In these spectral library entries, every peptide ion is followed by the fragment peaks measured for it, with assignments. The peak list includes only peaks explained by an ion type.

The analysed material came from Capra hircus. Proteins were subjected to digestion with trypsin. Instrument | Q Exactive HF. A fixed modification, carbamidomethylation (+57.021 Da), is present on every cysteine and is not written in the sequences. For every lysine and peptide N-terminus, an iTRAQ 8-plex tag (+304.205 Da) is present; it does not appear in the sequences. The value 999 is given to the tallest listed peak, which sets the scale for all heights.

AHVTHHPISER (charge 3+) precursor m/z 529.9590
110.0714	999	imm. H
175.1187	172	y_1
257.1574	107	b_2^2
348.2104	59	b_4-H2O^2
376.2477	256	b_1
485.3105	72	a_2
513.3035	168	b_2
601.3289	471	y_5
612.3748	134	b_3
695.4123	114	b_4-H2O
738.3910	111	y_6
Assignment confidence: confident, 99%

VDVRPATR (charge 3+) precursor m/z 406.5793
112.0869	135	imm. R-NH3
141.1026	70	PA-CO internal
158.0925	81	y_1-NH3
169.0973	80	PA internal
175.1191	300	y_1
222.6315	145	y_4^2
252.1341	25	PAT-H2O internal
256.1770	128	VR internal
259.1406	49	y_2-NH3
270.1461	40	PAT internal
276.1677	33	y_2
292.1692	50	y_5-NH3^2
300.6836	37	y_5^2
330.1755	26	y_3-NH3
341.2131	25	y_6-H2O^2
347.2037	82	y_3
350.2167	999	y_6^2
376.2826	40	a_1
404.2772	210	b_1
424.2670	47	VRPA internal
426.2462	37	y_4-H2O
427.2297	104	y_4-NH3
444.2565	786	y_4
519.3040	426	b_2
583.3333	82	y_5-NH3
682.4000	48	y_6-NH3
797.4275	40	y_7-NH3
Assignment confidence: confident, 99%

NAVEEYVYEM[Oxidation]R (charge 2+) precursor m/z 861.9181
112.0874	165	imm. R-NH3
136.0758	516	imm. Y
158.0929	227	y_1-NH3
175.1193	512	y_1
258.1566	713	y_2-CH4SO
305.2107	101	tag ion
322.1570	83	y_2
387.1977	82	y_3-CH4SO
419.2527	999	b_1
462.2956	237	a_2
490.2901	516	b_2
561.3615	76	a_3
589.3582	265	b_3
718.3981	158	b_4
812.3889	174	y_6-CH4SO
830.4148	456	b_5-NH3
847.4411	361	b_5
1010.5012	156	b_6
1070.4736	153	y_8-CH4SO
1240.5779	148	y_10-CH4SO
Assignment confidence: confident, 99%

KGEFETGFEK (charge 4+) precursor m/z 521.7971
102.0549	488	imm. E
305.2078	170	tag ion
369.2558	448	b_1^2
397.7677	205	b_2^2
451.3141	826	y_1
462.2879	999	b_3^2
535.8221	389	b_4^2
562.3463	225	y_2-H2O
580.3572	343	y_2
600.3437	456	b_5^2
641.8621	152	b_6-H2O^2
650.8710	111	b_6^2
670.3710	157	b_7-H2O^2
679.3779	298	b_7^2
784.4483	53	y_4
Assignment confidence: confident, 99%